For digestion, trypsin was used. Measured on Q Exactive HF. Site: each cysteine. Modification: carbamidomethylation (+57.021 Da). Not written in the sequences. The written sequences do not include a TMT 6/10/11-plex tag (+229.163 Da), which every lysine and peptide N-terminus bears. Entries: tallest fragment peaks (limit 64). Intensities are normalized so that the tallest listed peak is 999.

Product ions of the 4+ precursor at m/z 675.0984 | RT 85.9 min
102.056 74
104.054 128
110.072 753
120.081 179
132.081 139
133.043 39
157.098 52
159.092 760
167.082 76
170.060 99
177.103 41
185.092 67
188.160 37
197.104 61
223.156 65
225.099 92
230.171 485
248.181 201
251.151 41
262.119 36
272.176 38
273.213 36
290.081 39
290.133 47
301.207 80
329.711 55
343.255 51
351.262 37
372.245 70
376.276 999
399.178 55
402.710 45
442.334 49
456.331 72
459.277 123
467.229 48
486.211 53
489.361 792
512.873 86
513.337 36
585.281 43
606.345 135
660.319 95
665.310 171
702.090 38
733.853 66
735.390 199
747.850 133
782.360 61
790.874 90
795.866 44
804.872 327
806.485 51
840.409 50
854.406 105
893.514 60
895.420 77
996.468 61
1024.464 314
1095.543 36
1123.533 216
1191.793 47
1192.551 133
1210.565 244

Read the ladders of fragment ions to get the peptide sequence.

The precursor ion at m/z 675.0984 carries charge 4+, so its neutral mass is 2696.364 Da.

Starting from water plus a proton (19.018), the y series reads from the C-terminus:
y1 376.276: +357.258 = K(+229.16)
y2 489.361: +113.085 = L/I
y4 806.485: +317.124 = a gap that fits M + W (order open)
y5 893.514: +87.029 = S
Remainder from the last y ion to MH+: 1803.86 = an unread stretch

b ions: N-terminus first, starting mass one proton (1.007):
b1 301.207: +300.200 = A with the terminal +229.16
b2 372.245: +71.038 = A
b3 459.277: +87.032 = S
b4 606.345: +147.068 = F
b5 735.390: +129.045 = E
b6 895.420: +160.030 = C(+57.02)
b7 1024.464: +129.044 = E
b8 1123.533: +99.069 = V
b9 1210.565: +87.032 = S

The complement of y 893.514 lies 594.30 from b 1210.565: an unread stretch

From these steps alone: AASFECEVS[594.30]S[317.124]LK. Read L as L or I.

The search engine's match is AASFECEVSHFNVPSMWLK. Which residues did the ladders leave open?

- HFNVP: calculated 594.291, observed 594.30
- MW: calculated 317.120, observed 317.124
Peptide mass: 2696.350 Da (calculated).

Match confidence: confident, 99%
Peak identities:
E immonium	102.06
M immonium	104.05
H immonium	110.07
F immonium	120.08
C(cam) immonium	133.04
PS-CO internal	157.10
W immonium	159.09
PS-H2O internal	167.08
PS internal	185.09
SH-CO internal	197.10
SH internal	225.10
cleaved tag	230.17
FN internal	262.12
a1	273.21
EC internal	290.08
b1	301.21
y3-NH3^2+	329.71
b2	372.25
y1	376.28
HFN internal	399.18
b3	459.28
SHFN internal	486.21
y2	489.36
b4	606.35
b10-H2O^2+	665.31
b5	735.39
b11^2+	747.85
b12-H2O^2+	795.87
b12^2+	804.87
y4	806.49
b13^2+	854.41
y5	893.51
b6	895.42
a7	996.47
b7	1024.46
a8	1095.54
b8	1123.53
b9-H2O	1192.55
b9	1210.57